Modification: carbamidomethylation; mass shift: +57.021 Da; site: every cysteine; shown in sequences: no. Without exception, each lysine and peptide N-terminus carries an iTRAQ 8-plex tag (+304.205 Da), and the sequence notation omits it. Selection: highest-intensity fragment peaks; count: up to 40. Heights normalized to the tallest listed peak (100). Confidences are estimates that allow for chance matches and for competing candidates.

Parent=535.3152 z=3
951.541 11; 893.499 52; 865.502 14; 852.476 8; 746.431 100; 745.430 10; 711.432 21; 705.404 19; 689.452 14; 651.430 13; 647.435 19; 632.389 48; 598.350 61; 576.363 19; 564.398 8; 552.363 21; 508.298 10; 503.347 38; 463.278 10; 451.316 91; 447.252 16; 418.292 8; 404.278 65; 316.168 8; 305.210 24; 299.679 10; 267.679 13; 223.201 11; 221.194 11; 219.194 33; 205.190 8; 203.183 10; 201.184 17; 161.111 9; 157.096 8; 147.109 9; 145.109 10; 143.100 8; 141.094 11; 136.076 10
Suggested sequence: VVENFLM[Oxidation]K, probability 0.99
PTMs: oxidation on M7
Precursor mass error: -1.7 ppm
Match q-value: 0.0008
From protein: Uncharacterized protein (PTTT1_LOCUS26136, A0A8J9TNI0)
Order taken from the database: none
Assigned peaks:
451.316 → y1
598.350 → y2
299.679 → y2 2+
711.432 → y3
404.278 → b1
503.347 → b2
632.389 → b3
746.431 → b4
893.499 → b5
267.679 → y2-CH4SO 2+
647.435 → y3-CH4SO
865.502 → a5
305.210 → intact tag

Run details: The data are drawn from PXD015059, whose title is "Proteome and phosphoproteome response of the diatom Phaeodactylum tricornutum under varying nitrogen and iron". organism=Phaeodactylum tricornutum. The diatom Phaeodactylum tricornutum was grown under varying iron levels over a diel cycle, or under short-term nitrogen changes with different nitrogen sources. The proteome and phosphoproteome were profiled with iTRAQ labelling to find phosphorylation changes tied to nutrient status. Trypsin digestion, iTRAQ 8-plex labelling, fractionation, IMAC phosphopeptide enrichment for phospho runs, LC-MS/MS on LTQ Orbitrap Velos or Velos Pro. Sample conditions: material: cells. The protease here was trypsin. The mass spectrometer was LTQ Orbitrap Velos.